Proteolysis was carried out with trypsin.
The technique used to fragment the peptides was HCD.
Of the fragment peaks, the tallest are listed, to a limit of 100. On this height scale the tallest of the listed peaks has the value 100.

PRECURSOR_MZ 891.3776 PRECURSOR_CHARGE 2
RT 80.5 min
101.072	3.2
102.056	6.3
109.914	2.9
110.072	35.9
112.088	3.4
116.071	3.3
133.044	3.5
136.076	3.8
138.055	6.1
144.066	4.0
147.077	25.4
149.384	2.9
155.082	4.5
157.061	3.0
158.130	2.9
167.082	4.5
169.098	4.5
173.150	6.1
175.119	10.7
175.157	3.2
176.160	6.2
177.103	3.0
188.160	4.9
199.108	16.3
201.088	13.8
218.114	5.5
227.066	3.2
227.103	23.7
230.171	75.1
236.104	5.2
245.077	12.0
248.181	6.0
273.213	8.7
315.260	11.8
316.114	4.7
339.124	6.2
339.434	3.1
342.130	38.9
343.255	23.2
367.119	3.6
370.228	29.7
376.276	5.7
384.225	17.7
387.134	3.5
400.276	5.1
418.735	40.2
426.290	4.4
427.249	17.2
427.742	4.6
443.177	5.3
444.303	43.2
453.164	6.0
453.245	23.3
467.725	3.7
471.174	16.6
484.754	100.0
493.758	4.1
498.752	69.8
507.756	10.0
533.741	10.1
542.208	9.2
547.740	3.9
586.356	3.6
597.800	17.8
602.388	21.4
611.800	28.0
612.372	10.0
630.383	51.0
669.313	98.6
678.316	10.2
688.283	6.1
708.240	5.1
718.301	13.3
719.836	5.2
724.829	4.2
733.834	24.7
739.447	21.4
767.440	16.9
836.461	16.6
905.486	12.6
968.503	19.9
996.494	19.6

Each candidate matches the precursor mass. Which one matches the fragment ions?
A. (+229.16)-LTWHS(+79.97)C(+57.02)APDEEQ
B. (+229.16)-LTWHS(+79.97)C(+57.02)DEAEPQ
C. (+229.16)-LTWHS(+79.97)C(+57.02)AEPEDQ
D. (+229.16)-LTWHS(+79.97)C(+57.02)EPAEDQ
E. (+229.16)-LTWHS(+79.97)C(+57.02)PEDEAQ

Option E. Ion matches (b and y): 7 for A, 7 for B, 7 for C, 7 for D and 9 for E.

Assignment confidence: near certain
Ions assigned: y1 at 147.077 | y2 at 218.114 | y6 at 688.283 | b1 at 343.255 | b2 at 444.303 | b3 at 630.383 | b4 at 767.440 | b6^2+ at 547.740 | b9^2+ at 718.301 | y2-NH3 at 201.088 | b2-H2O at 426.290 | b3-H2O at 612.372 | b5-H3PO4 at 836.461 | b6-H3PO4 at 996.494 | b6-H3PO4^2+ at 498.752 | b8-H3PO4^2+ at 611.800 | b9-H3PO4^2+ at 669.313 | b10-H3PO4^2+ at 733.834 | a1 at 315.260 | a3 at 602.388 | a4 at 739.447 | int PE-CO at 199.108 | int ED-H2O at 227.066 | int PE at 227.103 | int ED at 245.077 | int DEA at 316.114 | int PED at 342.130 | int C(+57.02)PE at 387.134 | int PEDE at 471.174 | int PEDEA at 542.208 | Q immonium at 101.072 | E immonium at 102.056 | H immonium at 110.072 | C(cam) immonium at 133.044 | intact tag at 230.171